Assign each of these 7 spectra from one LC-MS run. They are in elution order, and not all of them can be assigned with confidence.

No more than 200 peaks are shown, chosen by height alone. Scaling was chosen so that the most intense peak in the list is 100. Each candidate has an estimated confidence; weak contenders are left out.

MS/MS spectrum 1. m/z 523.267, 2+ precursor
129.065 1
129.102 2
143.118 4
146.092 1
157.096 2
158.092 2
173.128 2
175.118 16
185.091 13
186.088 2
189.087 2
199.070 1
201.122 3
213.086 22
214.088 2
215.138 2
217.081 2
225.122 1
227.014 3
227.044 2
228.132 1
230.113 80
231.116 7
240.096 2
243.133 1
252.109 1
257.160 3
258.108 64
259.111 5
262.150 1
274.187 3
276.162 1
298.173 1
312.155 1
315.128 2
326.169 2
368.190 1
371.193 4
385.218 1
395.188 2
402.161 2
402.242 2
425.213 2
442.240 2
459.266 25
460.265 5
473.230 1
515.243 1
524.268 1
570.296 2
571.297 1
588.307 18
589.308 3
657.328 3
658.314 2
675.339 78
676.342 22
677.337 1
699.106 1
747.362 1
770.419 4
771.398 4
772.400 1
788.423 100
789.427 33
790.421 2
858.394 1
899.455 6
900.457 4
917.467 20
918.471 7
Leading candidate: [Carbamidomethyl]-AELSEGQVR, fairly high
Monoisotopic mass: 1044.5200 Da
Bond coverage: 8 of 8
Measured neutral mass: 1044.519 Da
Peak assignments: 175.118 y_1; 274.187 y_2; 402.242 y_3; 459.266 y_4; 588.307 y_5; 675.339 y_6; 788.423 y_7; 917.467 y_8; 129.065 b_1; 258.108 b_2; 371.193 b_3; 158.092 y_1-17; 257.160 y_2-17; 385.218 y_3-17; 442.240 y_4-17; 570.296 y_5-18; 657.328 y_6-18; 658.314 y_6-17; 770.419 y_7-18; 771.398 y_7-17; 899.455 y_8-18; 240.096 b_2-18; 230.113 a_2; 173.128 internal-LS-28; 186.088 internal-GQ; 189.087 internal-SE-28; 199.070 internal-SE-18; 201.122 internal-LS; 215.138 internal-EL-28; 217.081 internal-SE; 225.122 internal-EL-18; 228.132 internal-QV; 243.133 internal-EL; 315.128 internal-EGQ; 402.161 internal-SEGQ; 231.116 a_2 iso1; 259.111 b_2 iso1; 460.265 y_4 iso1; 571.297 y_5-18 iso1; 589.308 y_5 iso1; 676.342 y_6 iso1; 772.400 y_7-17 iso1; 789.427 y_7 iso1; 900.457 y_8-18 iso1; 918.471 y_8 iso1

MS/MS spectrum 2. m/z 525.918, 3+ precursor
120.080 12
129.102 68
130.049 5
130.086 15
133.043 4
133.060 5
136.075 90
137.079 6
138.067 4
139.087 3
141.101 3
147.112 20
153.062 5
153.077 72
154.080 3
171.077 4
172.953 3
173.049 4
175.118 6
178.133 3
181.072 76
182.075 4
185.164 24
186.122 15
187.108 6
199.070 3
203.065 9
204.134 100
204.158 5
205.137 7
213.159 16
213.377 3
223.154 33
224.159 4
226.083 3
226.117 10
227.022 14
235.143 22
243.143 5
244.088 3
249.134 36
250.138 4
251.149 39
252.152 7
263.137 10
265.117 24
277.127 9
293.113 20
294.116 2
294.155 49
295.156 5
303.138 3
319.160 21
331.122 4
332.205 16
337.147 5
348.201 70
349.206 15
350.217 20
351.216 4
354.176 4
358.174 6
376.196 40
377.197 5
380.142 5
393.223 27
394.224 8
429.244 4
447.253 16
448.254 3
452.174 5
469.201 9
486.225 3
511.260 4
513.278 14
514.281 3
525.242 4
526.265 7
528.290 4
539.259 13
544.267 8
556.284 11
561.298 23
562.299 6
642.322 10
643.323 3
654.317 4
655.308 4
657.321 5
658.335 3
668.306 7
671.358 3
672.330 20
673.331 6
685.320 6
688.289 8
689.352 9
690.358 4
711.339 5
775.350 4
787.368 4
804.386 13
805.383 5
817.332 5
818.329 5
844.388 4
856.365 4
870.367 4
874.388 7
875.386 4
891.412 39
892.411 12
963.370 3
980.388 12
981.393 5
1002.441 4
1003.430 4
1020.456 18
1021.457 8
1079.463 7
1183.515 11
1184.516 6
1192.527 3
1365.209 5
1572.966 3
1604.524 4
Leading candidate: [Carbamyl]-HLVYESDQNKDGK, fairly high
Monoisotopic mass: 1574.7325 Da
Bond coverage: 12 of 12
Source protein: Calumenin (CALU, O43852)
Measured neutral mass: 1574.732 Da
Peak assignments: 147.112 y_1; 204.134 y_2; 319.160 y_3; 447.253 y_4; 561.298 y_5; 689.352 y_6; 804.386 y_7; 891.412 y_8; 1020.456 y_9; 1183.515 y_10; 181.072 b_1; 294.155 b_2; 393.223 b_3; 556.284 b_4; 685.320 b_5; 129.102 y_1-18; 130.086 y_1-17; 186.122 y_2-18; 187.108 y_2-17; 429.244 y_4-18; 544.267 y_5-17; 672.330 y_6-17; 874.388 y_8-17; 1002.441 y_9-18; 1003.430 y_9-17; 153.077 a_1; 528.290 a_4; 185.164 internal-LV-28; 203.065 internal-SD; 213.159 internal-LV; 235.143 internal-VY-28; 243.143 internal-NK; 263.137 internal-VY; 265.117 internal-YE-28; 293.113 internal-YE; 331.122 internal-SDQ; 358.174 internal-NKD; 380.142 internal-YES; 486.225 internal-DQNK; 136.075 Imm-Y; 137.079 Imm-Y iso1; 154.080 a_1 iso1; 182.075 b_1 iso1; 205.137 y_2 iso1; 294.116 internal-YE iso1; 295.156 b_2 iso1; 394.224 b_3 iso1; 448.254 y_4 iso1; 562.299 y_5 iso1; 673.331 y_6-17 iso1; 690.358 y_6 iso1; 805.383 y_7 iso1; 875.386 y_8-17 iso1; 892.411 y_8 iso1; 1021.457 y_9 iso1; 1184.516 y_10 iso1

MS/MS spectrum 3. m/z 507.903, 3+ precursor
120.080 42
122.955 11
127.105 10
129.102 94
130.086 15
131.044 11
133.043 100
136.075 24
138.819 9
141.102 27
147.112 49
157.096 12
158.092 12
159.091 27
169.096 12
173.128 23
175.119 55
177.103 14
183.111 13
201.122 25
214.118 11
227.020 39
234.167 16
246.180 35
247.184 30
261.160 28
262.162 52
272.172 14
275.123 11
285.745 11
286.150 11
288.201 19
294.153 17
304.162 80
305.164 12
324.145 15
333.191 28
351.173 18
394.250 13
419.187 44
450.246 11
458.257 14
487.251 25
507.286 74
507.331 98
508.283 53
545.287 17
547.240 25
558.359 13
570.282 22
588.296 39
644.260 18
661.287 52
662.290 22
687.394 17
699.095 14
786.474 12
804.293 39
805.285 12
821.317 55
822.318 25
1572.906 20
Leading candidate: [Carbamyl]-SIKDTIC[Carbamidomethyl]NQDER, medium; or SIK[Carbamyl]DTIC[Carbamidomethyl]NQDER, very low
The peaks do not settle the modification site.
Source protein: Coronin-1C (CORO1C, Q9ULV4)
Measured neutral mass: 1520.687 Da
Peak assignments for the leading candidate: 175.119 y_1; 304.162 y_2; 419.187 y_3; 547.240 y_4; 661.287 y_5; 821.317 y_6; 131.044 b_1; 487.251 b_4; 588.296 b_5; 158.092 y_1-17; 286.150 y_2-18; 644.260 y_5-17; 804.293 y_6-17; 570.282 b_5-18; 458.257 internal-IKDT; 133.043 Imm-C(cam); 305.164 y_2 iso1; 662.290 y_5 iso1; 822.318 y_6 iso1

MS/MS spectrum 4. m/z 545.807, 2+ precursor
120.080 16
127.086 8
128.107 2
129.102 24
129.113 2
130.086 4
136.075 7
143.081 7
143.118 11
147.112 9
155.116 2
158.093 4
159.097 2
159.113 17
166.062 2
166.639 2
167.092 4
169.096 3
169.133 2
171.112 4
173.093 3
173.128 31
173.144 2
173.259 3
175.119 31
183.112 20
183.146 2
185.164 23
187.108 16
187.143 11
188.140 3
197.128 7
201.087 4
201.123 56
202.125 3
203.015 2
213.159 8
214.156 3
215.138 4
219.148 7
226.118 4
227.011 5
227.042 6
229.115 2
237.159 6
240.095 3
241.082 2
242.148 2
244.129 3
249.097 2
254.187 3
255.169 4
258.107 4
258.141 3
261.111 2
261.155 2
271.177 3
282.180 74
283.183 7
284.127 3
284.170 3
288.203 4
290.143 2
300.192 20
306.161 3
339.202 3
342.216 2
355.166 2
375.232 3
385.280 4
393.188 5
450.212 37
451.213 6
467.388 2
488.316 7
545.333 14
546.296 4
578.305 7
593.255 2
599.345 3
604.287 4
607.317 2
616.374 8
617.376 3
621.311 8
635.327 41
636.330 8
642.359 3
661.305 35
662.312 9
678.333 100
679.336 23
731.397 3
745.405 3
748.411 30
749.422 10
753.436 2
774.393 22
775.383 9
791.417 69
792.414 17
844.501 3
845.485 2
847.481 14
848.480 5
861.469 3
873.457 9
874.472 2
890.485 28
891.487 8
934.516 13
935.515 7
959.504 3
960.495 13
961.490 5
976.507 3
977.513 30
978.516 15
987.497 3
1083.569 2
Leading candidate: ISVLGK[Carbamyl]GSMR, fairly high
Monoisotopic mass: 1089.5965 Da
Bond coverage: 9 of 9
Source protein: KH domain-containing, RNA-binding, signal transduction-associated protein 1 (KHDRBS1, Q07666)
Measured neutral mass: 1089.599 Da
Peak assignments: 175.119 y_1; 306.161 y_2; 393.188 y_3; 450.212 y_4; 621.311 y_5; 678.333 y_6; 791.417 y_7; 890.485 y_8; 977.513 y_9; 201.123 b_2; 300.192 b_3; 158.093 y_1-17; 604.287 y_5-17; 661.305 y_6-17; 774.393 y_7-17; 873.457 y_8-17; 959.504 y_9-18; 960.495 y_9-17; 183.112 b_2-18; 282.180 b_3-18; 173.128 a_2; 143.118 internal-LG-28; 159.113 internal-SV-28; 169.096 internal-SV-18; 171.112 internal-LG; 185.164 internal-VL-28; 187.108 internal-SV; 213.159 internal-VL; 129.113 Imm-R; 202.125 b_2 iso1; 283.183 b_3-18 iso1; 451.213 y_4 iso1; 662.312 y_6-17 iso1; 679.336 y_6 iso1; 792.414 y_7 iso1; 891.487 y_8 iso1; 961.490 y_9-17 iso1; 978.516 y_9 iso1

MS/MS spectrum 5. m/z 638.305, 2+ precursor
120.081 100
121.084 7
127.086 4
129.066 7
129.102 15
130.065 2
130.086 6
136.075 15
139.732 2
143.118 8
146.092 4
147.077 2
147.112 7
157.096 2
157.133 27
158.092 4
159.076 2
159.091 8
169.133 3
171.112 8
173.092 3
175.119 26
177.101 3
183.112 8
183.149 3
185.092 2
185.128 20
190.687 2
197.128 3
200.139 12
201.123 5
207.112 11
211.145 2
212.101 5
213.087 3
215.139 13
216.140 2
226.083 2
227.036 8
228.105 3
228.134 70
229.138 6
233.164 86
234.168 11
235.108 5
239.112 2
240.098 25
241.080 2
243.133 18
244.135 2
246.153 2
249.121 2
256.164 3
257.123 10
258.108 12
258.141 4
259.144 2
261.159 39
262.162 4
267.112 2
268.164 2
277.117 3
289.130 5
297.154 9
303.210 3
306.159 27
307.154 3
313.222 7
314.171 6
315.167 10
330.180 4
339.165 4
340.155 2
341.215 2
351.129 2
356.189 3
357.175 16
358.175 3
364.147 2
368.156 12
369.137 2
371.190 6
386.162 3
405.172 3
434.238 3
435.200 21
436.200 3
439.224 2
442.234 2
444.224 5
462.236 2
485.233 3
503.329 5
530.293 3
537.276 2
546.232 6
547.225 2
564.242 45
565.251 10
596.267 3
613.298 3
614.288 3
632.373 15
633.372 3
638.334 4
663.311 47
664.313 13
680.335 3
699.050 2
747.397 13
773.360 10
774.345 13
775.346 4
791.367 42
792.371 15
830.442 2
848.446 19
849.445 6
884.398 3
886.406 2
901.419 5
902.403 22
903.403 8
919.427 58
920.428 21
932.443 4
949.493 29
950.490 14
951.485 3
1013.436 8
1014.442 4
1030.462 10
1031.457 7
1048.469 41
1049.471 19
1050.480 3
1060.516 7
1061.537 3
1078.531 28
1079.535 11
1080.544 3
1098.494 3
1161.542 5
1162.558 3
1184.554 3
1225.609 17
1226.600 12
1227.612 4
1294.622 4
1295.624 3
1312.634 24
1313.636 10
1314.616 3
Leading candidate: [Carbamyl]-ALEQQVEEMR, medium
Measured neutral mass: 1274.595 Da
Peak assignments: 175.119 y_1; 306.159 y_2; 435.200 y_3; 564.242 y_4; 663.311 y_5; 791.367 y_6; 919.427 y_7; 1048.469 y_8; 228.134 b_2; 357.175 b_3; 485.233 b_4; 158.092 y_1-17; 289.130 y_2-17; 546.232 y_4-18; 773.360 y_6-18; 774.345 y_6-17; 901.419 y_7-18; 902.403 y_7-17; 1030.462 y_8-18; 339.165 b_3-18; 596.267 b_5-17; 200.139 a_2; 356.189 internal-QQV; 371.190 internal-LEQ; 229.138 b_2 iso1; 358.175 b_3 iso1; 436.200 y_3 iso1; 664.313 y_5 iso1; 775.346 y_6-17 iso1; 792.371 y_6 iso1; 903.403 y_7-17 iso1; 920.428 y_7 iso1; 1031.457 y_8-18 iso1; 1049.471 y_8 iso1; 1050.480 y_8 iso2

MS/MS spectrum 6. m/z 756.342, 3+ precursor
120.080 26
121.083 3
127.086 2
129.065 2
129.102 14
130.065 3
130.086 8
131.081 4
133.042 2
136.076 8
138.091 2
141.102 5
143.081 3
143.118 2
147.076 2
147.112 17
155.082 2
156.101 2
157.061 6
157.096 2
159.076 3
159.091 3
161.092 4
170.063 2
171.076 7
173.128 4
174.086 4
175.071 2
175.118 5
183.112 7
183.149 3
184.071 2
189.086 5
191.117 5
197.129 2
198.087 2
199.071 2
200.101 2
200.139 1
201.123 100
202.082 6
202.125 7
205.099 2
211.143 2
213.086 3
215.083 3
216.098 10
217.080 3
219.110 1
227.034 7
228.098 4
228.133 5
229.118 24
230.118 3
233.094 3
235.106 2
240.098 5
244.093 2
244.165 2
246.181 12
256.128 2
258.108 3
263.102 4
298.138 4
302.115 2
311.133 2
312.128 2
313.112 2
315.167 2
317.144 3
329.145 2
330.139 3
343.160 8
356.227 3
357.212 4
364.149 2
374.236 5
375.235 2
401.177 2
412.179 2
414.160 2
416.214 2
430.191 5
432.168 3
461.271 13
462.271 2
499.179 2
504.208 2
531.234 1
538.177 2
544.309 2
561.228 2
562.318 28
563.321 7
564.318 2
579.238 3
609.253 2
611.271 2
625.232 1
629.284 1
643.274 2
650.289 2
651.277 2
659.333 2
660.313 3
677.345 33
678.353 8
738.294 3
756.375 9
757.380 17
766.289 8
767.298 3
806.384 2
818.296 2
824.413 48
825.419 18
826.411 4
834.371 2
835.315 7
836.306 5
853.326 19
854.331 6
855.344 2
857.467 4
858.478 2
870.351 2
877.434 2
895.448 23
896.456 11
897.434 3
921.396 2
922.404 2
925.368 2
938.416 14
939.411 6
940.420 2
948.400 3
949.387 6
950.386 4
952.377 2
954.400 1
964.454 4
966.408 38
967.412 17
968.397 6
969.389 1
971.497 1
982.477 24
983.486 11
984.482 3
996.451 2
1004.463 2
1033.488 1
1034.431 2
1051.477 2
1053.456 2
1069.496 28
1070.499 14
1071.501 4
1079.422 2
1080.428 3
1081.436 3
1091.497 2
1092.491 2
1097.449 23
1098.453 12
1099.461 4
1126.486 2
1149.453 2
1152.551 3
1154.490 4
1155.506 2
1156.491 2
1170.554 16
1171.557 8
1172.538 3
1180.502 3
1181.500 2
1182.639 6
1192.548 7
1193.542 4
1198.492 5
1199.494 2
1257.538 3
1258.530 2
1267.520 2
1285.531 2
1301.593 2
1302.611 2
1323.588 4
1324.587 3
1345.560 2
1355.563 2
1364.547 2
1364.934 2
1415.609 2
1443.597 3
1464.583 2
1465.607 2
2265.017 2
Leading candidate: DLNSQADSLMTSSAFDTSQVK, carrying a sodium ion in place of a proton (+21.982 Da) at an undetermined site, fairly high
Source protein: Spectrin alpha chain, non-erythrocytic 1 (SPTAN1, Q13813)
Measured neutral mass: 2266.004 Da
Peak assignments: 147.112 y_1; 246.181 y_2; 374.236 y_3; 461.271 y_4; 562.318 y_5; 677.345 y_6; 824.413 y_7; 895.448 y_8; 982.477 y_9; 1170.554 y_11; 1301.593 y_12; 229.118 b_2; 343.160 b_3; 430.191 b_4; 629.284 b_6; 766.289 b_7; 853.326 b_8; 966.408 b_9; 1097.449 b_10; 1198.492 b_11; 1285.531 b_12; 1443.597 b_14; 129.102 y_1-18; 130.086 y_1-17; 356.227 y_3-18; 357.212 y_3-17; 544.309 y_5-18; 659.333 y_6-18; 660.313 y_6-17; 877.434 y_8-18; 1152.551 y_11-18; 412.179 b_4-18; 611.271 b_6-18; 835.315 b_8-18; 836.306 b_8-17; 948.400 b_9-18; 949.387 b_9-17; 1080.428 b_10-17; 1267.520 b_12-18; 201.123 a_2; 315.167 a_3; 938.416 a_9; 1257.538 a_12; 1415.609 a_14; 131.081 internal-SA-28; 147.076 internal-SS-28; 157.061 internal-SS-18; 159.076 internal-SA; 161.092 internal-TS-28; 171.076 internal-TS-18; 174.086 internal-NS-28; 175.071 internal-SS; 184.071 internal-NS-18; 189.086 internal-TS; 191.117 internal-AF-28; 198.087 internal-SQ-18; 199.071 internal-DT-18; 200.101 internal-QA; 200.139 internal-LN-28; 202.082 internal-NS; 205.099 internal-MT-28; 215.083 internal-MT-18; 216.098 internal-SQ; 217.080 internal-DT; 219.110 internal-AF; 228.133 internal-LN; 233.094 internal-MT; 235.106 internal-FD-28; 263.102 internal-FD; 312.128 internal-NSQ-18; 317.144 internal-TSQ; 330.139 internal-NSQ; 364.149 internal-FDT; 401.177 internal-NSQA; 416.214 internal-TSQV; 432.168 internal-DTSQ; 120.080 Imm-F; 121.083 Imm-F iso1; 202.125 a_2 iso1; 230.118 b_2 iso1; 462.271 y_4 iso1; 563.321 y_5 iso1; 678.353 y_6 iso1; 767.298 b_7 iso1; 825.419 y_7 iso1; 854.331 b_8 iso1; 896.456 y_8 iso1; 950.386 b_9-17 iso1; 967.412 b_9 iso1; 983.486 y_9 iso1; 984.482 y_9 iso2; 1081.436 b_10-17 iso1; 1098.453 b_10 iso1; 1099.461 b_10 iso2; 1171.557 y_11 iso1; 1199.494 b_11 iso1

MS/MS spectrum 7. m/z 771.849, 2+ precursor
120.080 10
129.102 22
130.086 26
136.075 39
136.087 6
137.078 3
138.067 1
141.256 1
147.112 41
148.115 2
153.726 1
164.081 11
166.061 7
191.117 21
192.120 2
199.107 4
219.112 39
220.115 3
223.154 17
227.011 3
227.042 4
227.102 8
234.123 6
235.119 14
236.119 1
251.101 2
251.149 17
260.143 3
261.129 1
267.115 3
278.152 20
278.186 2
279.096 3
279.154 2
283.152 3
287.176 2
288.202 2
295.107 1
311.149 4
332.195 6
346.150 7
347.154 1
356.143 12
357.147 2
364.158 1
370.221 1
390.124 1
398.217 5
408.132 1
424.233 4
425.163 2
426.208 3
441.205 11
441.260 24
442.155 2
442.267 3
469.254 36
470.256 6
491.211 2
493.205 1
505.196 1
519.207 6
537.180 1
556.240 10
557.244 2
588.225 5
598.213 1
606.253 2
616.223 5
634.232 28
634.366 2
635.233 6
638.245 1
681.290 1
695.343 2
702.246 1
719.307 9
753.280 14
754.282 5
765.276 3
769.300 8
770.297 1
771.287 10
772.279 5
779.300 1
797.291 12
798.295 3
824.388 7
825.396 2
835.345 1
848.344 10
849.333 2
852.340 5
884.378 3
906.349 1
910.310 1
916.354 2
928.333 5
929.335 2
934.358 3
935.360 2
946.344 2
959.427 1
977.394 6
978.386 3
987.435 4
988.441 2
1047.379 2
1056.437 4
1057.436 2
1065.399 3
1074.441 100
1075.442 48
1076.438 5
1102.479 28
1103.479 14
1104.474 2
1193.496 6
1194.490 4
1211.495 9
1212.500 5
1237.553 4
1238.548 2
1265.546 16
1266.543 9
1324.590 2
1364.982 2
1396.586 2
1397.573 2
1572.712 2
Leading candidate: AFLHPEEYDYMK, high
Monoisotopic mass: 1541.6861 Da
Bond coverage: 10 of 11
Source protein: Calumenin (CALU, O43852)
Measured neutral mass: 1541.683 Da
Peak assignments: 147.112 y_1; 278.152 y_2; 556.240 y_4; 719.307 y_5; 848.344 y_6; 977.394 y_7; 1074.441 y_8; 1211.495 y_9; 606.253 y_9(2+); 1324.590 y_10; 219.112 b_2; 332.195 b_3; 469.254 b_4; 695.343 b_6; 824.388 b_7; 1102.479 b_9; 1265.546 b_10; 1396.586 b_11; 129.102 y_1-18; 130.086 y_1-17; 260.143 y_2-18; 261.129 y_2-17; 1056.437 y_8-18; 1193.496 y_9-18; 191.117 a_2; 441.260 a_4; 1237.553 a_10; 199.107 internal-PE-28; 223.154 internal-LH-28; 227.102 internal-PE; 235.119 internal-HP; 251.101 internal-YD-28; 251.149 internal-LH; 279.096 internal-YD; 346.150 internal-HPE-18; 356.143 internal-PEE; 364.158 internal-HPE; 398.217 internal-FLH; 493.205 internal-HPEE; 519.207 internal-PEEY; 537.180 internal-EEYD; 634.232 internal-PEEYD; 797.291 internal-PEEYDY; 120.080 Imm-F; 136.075 Imm-Y; 137.078 Imm-Y iso1; 148.115 y_1 iso1; 192.120 a_2 iso1; 220.115 b_2 iso1; 236.119 internal-HP iso1; 279.154 y_2 iso1; 347.154 internal-HPE-18 iso1; 357.147 internal-PEE iso1; 442.267 a_4 iso1; 470.256 b_4 iso1; 557.244 y_4 iso1; 635.233 internal-PEEYD iso1; 798.295 internal-PEEYDY iso1; 825.396 b_7 iso1; 1057.436 y_8-18 iso1; 1075.442 y_8 iso1; 1076.438 y_8 iso2; 1103.479 b_9 iso1; 1104.474 b_9 iso2; 1194.490 y_9-18 iso1; 1212.500 y_9 iso1; 1238.548 a_10 iso1; 1266.543 b_10 iso1

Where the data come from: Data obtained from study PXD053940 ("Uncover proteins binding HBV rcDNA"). Source species: Homo sapiens. Proteins were proteolysed with trypsin. Which instrument and fragmentation? Orbitrap Exploris 480 and HCD.